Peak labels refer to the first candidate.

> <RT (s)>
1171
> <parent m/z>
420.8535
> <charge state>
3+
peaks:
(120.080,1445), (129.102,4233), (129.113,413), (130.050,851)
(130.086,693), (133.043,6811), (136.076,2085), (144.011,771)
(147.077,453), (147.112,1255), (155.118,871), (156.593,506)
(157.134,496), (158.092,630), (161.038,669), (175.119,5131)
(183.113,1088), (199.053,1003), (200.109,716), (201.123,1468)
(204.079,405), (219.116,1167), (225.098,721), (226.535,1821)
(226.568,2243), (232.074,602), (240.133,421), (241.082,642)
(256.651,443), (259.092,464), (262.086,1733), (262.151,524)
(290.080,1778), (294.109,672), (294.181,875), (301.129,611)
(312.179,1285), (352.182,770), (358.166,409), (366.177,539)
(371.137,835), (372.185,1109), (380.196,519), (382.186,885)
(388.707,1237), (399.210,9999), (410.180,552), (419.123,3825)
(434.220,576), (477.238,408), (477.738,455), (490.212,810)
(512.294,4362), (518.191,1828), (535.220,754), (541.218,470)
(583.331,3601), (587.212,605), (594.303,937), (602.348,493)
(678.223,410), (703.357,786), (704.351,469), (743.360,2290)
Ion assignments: immonium R at 129.113, a1 at 133.043, y2^2 at 156.593, y1-NH3 at 158.092, y1 at 175.119, int IS-H2O at 183.113, y3^2 at 200.109, int IS at 201.123, int C[Carbamidomethyl]A-CO at 204.079, int SH at 225.098, int C[Carbamidomethyl]A at 232.074, int EE-H2O at 241.082, y4^2 at 256.651, int EE at 259.092, a2 at 262.086, b2 at 290.080, y2 at 312.179, y6^2 at 372.185, y3-NH3 at 382.186, y3 at 399.210, b3 at 419.123, y8-H2O^2 at 477.238, y8-H2O^2 13C at 477.738, y4 at 512.294, b4 at 518.191, y5 at 583.331, b5 at 678.223, y6 at 743.360
Peptide call: C[Carbamidomethyl]EEVC[Carbamidomethyl]AISHR
Confidence: 99%
Theoretical neutral mass: 1259.5387 Da
Mass error: -0.0 ppm
Share of listed intensity explained: 61%
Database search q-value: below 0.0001
From protein: NADPH-dependent glutamate synthase beta chain-like oxidoreductase (Ferpe_2010, H9UEW4)
Neutral mass: 1259.539 Da

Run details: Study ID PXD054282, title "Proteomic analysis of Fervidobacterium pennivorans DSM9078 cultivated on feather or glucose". The sample comes from Fervidobacterium pennivorans DSM 9078. Experimental condition: strain: DSM 9078; genome: CP003260. Digest: trypsin. Instrument of acquisition: Orbitrap Exploris 480.